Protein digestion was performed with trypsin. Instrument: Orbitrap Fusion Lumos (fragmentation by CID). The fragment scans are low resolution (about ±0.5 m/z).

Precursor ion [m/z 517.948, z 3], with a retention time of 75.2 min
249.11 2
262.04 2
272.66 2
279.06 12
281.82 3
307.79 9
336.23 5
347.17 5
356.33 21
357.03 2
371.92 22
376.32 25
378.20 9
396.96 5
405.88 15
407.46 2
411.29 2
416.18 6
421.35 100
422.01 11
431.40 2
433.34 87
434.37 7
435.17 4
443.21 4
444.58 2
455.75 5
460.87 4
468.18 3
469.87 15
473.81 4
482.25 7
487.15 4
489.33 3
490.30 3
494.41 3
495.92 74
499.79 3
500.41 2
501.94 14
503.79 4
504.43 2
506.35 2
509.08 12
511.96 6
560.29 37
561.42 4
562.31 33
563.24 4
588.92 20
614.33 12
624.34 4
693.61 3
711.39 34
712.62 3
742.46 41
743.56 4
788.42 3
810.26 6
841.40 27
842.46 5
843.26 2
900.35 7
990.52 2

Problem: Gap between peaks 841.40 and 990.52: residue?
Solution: Spacing 149.12 -> cysteine (C) with methylthio (MMTS) blocking, residue mass 149.00.

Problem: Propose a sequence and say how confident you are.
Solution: [TMT6plex]-ADVVQVC[Methylthio]EGK[TMT6plex], 0.99

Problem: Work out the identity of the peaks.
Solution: 307.79 [b4^2], 356.33 [y4^2], 371.92 [b5^2], 376.32 [y1], 405.88 [y5^2], 416.18 [b2], 421.35 [b6^2], 433.34 [y2], 434.37 [y2 isotope], 469.87 [y6^2], 495.92 [b7^2], 560.29 [b8^2], 562.31 [y3], 563.24 [y3 isotope], 588.92 [b9^2], 614.33 [b4], 711.39 [y4], 742.46 [b5], 743.56 [b5 isotope], 841.40 [b6], 842.46 [b6 isotope], 990.52 [b7]

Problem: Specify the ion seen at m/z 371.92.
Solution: For m/z 371.92, the assignment is b5^2: the first 5 residues (ADVVQ), charge 2+.

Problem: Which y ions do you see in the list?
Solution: y1, y2, y3, y4, y5 and y6.

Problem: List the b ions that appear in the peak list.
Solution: b2, b4, b5, b6, b7, b8 and b9.